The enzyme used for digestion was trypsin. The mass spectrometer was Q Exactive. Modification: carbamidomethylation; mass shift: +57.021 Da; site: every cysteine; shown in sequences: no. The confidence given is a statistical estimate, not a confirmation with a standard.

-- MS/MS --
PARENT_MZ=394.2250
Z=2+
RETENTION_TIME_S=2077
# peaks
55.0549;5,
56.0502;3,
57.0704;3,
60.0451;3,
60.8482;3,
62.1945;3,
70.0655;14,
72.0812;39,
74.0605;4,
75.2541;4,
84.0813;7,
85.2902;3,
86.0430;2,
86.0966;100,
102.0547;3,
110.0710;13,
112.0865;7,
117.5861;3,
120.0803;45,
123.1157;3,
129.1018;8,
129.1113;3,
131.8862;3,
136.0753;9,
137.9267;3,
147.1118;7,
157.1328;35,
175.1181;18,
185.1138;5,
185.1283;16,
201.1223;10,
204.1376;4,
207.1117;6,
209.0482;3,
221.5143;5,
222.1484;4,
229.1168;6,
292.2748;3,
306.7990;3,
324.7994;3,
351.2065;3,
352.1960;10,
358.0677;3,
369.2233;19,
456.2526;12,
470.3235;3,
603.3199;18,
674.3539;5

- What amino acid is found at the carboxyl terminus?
  Arginine, i.e. R.

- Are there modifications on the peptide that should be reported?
  No.

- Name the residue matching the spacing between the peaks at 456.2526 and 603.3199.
  The two peaks differ by 147.0673; this matches phenylalanine (F), residue mass 147.0684.

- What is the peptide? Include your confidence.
  LAFSPPR
Confidence: near certain

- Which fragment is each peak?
    60.0451 Imm-S
  70.0655 Imm-P
  86.0966 Imm-L/I
  112.0865 Imm-R-NH3
  120.0803 Imm-F
  129.1113 Imm-R
  157.1328 a(2)
  175.1181 y(1)
  185.1283 b(2)
  352.1960 y(3)-NH3
  369.2233 y(3)
  456.2526 y(4)
  603.3199 y(5)
  674.3539 y(6)

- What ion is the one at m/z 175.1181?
  m/z 175.1181: y(1), the last residue (R), charge 1+.

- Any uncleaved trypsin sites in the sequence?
  None.

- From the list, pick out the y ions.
  y1, y3, y4, y5 and y6.

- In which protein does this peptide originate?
  DUF218 domain-containing protein (NITMOv2_4013, A0A0K2GIF6), residues 247 to 253.